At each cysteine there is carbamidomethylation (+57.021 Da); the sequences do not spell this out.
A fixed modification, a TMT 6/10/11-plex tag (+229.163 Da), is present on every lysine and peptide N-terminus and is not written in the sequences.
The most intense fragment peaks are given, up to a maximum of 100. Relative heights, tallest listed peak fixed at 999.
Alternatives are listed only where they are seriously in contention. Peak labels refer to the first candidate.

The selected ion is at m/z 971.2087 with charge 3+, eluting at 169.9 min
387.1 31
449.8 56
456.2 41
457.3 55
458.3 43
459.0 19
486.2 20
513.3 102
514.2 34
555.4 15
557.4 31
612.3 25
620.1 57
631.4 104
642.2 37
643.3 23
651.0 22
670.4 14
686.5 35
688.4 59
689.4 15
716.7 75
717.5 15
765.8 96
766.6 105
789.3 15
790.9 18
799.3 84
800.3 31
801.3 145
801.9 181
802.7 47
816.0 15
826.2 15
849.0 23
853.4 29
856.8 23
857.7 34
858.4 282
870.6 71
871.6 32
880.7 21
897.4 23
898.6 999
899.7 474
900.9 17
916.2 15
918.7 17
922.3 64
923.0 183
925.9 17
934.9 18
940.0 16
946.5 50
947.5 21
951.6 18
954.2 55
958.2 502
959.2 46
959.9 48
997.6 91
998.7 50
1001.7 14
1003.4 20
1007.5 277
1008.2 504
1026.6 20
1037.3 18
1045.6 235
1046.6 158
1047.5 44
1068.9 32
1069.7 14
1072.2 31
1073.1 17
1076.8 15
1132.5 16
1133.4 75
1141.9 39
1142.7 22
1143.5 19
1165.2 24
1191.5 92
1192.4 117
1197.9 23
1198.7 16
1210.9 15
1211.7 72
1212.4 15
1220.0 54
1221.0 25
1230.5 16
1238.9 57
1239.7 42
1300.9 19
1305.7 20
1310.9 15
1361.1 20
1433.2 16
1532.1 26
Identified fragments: 631.4 (y4); 688.4 (y5); 898.6 (y7); 449.8 (y7^2); 997.6 (y8); 946.5 (b6); 1045.6 (b7); 765.8 (b12^2); 801.9 (b13^2); 858.4 (b14^2); 958.2 (b16^2); 1007.5 (b17^2); 880.7 (y7-18); 1211.7 (b9-18); 849.0 (b14-18^2); 689.4 (y5 M+1); 899.7 (y7 M+1); 947.5 (b6 M+1); 998.7 (y8 M+1); 1046.6 (b7 M+1)
Peptide call: DLPPYMVPSAMVAIEAVPLGPTGK
Conf.: 99%
Formula: C128[13C]8H221N27[15N]2O36S2
Monoisotopic mass: 2910.6005 Da
Mass error: +1.3 ppm
Cleavages seen: 9 of 23
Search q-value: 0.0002
Observed mass: 2910.604 Da

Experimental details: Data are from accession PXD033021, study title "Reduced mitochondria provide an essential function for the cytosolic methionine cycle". Derived from Paratrimastix pyriformis. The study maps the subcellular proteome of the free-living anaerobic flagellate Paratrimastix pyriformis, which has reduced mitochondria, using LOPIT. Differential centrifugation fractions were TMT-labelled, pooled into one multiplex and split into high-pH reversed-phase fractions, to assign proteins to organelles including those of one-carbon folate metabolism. Recorded for this sample: material: cells; tmt channels: differential centrifugation subcellular fractions (LOPIT). Enzyme: trypsin. Run on Orbitrap Fusion, fragmented with CID. Fragment masses are of low resolution, good to about 0.5 m/z.